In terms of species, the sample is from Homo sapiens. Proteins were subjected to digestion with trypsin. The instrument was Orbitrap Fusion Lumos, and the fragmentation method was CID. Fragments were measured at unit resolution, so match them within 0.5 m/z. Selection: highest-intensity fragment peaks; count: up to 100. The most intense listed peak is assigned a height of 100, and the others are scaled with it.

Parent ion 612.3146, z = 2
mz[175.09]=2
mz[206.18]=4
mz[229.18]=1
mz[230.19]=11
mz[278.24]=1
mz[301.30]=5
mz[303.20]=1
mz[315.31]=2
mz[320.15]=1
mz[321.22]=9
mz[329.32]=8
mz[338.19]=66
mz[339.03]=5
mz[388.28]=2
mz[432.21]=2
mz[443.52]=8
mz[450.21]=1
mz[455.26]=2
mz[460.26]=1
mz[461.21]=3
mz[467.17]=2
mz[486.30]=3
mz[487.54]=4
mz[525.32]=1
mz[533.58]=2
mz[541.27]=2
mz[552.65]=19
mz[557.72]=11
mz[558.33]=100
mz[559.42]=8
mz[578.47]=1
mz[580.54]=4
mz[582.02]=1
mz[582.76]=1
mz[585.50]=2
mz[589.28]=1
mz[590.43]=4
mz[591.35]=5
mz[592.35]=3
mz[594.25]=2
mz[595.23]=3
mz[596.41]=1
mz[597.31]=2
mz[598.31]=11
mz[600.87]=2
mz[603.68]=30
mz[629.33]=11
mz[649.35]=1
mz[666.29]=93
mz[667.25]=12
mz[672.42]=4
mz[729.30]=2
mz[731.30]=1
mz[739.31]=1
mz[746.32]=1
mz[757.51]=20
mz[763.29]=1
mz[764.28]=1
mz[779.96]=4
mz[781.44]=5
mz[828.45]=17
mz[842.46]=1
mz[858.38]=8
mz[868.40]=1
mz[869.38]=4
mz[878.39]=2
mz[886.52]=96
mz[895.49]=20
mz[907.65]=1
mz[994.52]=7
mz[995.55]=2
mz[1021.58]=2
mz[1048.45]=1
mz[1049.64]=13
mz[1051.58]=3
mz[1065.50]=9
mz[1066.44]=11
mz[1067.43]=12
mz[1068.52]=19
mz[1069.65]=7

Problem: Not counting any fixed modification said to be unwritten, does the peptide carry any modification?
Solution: Yes, the peptide carries a TMT 6/10/11-plex tag on the N-terminus.

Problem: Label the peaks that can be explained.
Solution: y2 +YR (338.19), y4 +QE (595.23), y5 +A (666.29), y6 +D (781.44), y7 +N (895.49), b1 +[+229.1629]-V (329.32), b2 +N (443.52), b3 +D (558.33), b4 +A (629.33), b5 +Q (757.51), b6 +E (886.52), b7 +Y (1049.64), y2-NH3 (321.22), y7-NH3 (878.39), b6-NH3 (869.38), a1 (301.30), a7 (1021.58), precursor-H2O++ (603.68), b3 M+1 (559.42), y4 M+1 (596.41), y5 M+1 (667.25)

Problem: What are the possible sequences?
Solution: [+229.1629]-VNDAQEYR [99%]

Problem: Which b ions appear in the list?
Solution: b1, b2, b3, b4, b5, b6 and b7.